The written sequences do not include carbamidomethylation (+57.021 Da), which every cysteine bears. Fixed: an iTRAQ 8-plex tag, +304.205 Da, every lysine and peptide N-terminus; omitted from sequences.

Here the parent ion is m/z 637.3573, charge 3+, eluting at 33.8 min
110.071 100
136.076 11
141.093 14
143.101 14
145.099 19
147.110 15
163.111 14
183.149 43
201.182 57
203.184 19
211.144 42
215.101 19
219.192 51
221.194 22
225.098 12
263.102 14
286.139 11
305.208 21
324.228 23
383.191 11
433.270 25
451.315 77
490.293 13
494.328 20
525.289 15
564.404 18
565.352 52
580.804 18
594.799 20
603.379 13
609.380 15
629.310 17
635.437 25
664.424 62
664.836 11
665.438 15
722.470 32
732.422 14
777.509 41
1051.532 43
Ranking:
#1 QGIEGFDHSALK (prob. 0.99)
Mods: only the fixed ones | Molecular formula: C71[13C]14H136N22[15N]2O25 | Precursor mass error: -0.9 ppm | Explained intensity: 38%
Assignments: 451.32: y1 | 564.40: y2 | 635.44: y3 | 722.47: y4 | 433.27: b1 | 490.29: b2 | 603.38: b3 | 732.42: b4 | 1051.53: b7 | 594.80: b8^2 | 629.31: b9-H2O^2 | 664.84: b10-H2O^2 | 110.07: immonium H

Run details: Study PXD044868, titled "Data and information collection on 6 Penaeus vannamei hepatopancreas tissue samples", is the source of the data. Organism of origin: Penaeus vannamei. Digestion protease: trypsin. Analysis was carried out on Q Exactive HF.